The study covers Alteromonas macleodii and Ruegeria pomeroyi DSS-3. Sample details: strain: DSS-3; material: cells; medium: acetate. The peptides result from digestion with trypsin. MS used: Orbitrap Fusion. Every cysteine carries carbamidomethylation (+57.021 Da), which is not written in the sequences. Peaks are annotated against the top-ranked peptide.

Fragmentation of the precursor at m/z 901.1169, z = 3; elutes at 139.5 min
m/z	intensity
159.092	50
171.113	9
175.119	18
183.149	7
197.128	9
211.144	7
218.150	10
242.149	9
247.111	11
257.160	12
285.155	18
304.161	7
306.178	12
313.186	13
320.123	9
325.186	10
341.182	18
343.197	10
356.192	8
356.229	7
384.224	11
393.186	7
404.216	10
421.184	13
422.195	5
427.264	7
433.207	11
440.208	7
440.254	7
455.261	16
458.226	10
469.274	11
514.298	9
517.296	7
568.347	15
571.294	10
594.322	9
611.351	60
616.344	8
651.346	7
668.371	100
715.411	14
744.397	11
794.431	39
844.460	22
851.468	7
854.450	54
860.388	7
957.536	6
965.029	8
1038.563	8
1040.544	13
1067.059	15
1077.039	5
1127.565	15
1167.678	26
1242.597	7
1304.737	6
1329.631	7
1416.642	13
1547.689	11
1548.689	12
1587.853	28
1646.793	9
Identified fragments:
mz,ion
175.12,y1
304.16,y2
514.30,y4
611.35,y5
306.18,y5^2+
668.37,y6
854.45,y7
1127.57,y9
1242.60,y10
1329.63,y11
1416.64,y12
1547.69,y13
285.16,b4
384.22,b5
455.26,b6
568.35,b7
715.41,b8
594.32,y5-NH3
651.35,y6-NH3
257.16,a4
356.23,a5
427.26,a6
171.11,int(VA)
183.15,int(PI-CO)
211.14,int(PI)
313.19,int(GGVV)
341.18,int(PSGV)
571.29,int(PSGVVM)
159.09,imm(W)
1548.69,y13 isotope
Top candidate: AGGVVALFPSGVVMSSDSWWGPPIER (confidence 99%)
PTMs: none
Precursor mass error: -3.0 ppm
Intensity explained: 59%
Protein match: Phospholipid/glycerol acyltransferase domain-containing protein (SPO0716, Q5LVI5)
Precursor neutral mass: 2700.329 Da
Apparently also in the isolation window: AGLTDLGFDLLPGEHPIIPVMLGEAK, charge 3, m/z 901.82; its peaks: y2 218.15, b3 242.15, b4 343.20, y4 404.22, b5 458.23, y5 517.30, y8 844.46, y9 957.54, y11 1167.68, y12 1304.74, y15 1587.85